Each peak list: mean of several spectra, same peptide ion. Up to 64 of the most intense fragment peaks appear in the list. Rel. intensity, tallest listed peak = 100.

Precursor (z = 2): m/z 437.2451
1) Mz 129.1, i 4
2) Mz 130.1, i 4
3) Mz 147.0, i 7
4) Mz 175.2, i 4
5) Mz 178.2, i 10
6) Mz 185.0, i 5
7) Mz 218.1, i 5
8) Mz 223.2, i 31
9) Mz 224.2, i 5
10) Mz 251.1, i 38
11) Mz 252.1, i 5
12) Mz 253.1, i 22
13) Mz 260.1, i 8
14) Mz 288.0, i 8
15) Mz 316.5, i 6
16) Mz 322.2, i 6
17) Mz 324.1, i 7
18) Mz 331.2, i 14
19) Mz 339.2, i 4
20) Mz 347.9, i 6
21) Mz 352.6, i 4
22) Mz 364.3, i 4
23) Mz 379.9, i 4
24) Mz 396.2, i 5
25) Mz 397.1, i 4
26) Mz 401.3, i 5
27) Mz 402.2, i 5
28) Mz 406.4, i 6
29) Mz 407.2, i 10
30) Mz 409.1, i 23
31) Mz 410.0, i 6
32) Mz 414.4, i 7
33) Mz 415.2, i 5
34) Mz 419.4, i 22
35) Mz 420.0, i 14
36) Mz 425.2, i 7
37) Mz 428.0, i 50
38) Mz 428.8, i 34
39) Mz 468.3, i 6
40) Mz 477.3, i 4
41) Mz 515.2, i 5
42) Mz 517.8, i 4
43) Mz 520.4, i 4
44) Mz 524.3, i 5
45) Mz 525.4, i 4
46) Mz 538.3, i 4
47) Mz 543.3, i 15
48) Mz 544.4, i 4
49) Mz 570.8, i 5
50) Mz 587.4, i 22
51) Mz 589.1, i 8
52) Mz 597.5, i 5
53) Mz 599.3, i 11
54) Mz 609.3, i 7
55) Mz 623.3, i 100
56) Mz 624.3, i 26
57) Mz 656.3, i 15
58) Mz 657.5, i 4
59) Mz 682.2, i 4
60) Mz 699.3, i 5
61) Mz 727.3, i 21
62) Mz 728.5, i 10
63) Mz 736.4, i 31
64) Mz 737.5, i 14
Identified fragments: 129.1 = y1-18; 147.0 = y1; 218.1 = y2; 223.2 = a2; 251.1 = b2; 331.2 = y3; 396.2 = b3-18; 428.0 = precursor-18(2+); 515.2 = a4; 543.3 = b4; 544.4 = b4 isotope; 623.3 = y5; 624.3 = y5 isotope; 656.3 = b5; 699.3 = a6; 727.3 = b6; 736.4 = y6; 737.5 = y6 isotope
Peptide matches:
* HIYEIAK (very high)
Modified residues: none
Elemental formula: C41H64N10O11
Explained intensity: 52%
Backbone bonds with an ion: 5 of 6
Source protein: Large ribosomal subunit protein uL11m (mrpl19, Q9UTK2)
Location: 105-111
Residues the ladder does not order: Y3-E4

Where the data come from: Organism: Schizosaccharomyces pombe. Fragmentation | CID. MS2 resolution: low (0.5 m/z tolerance).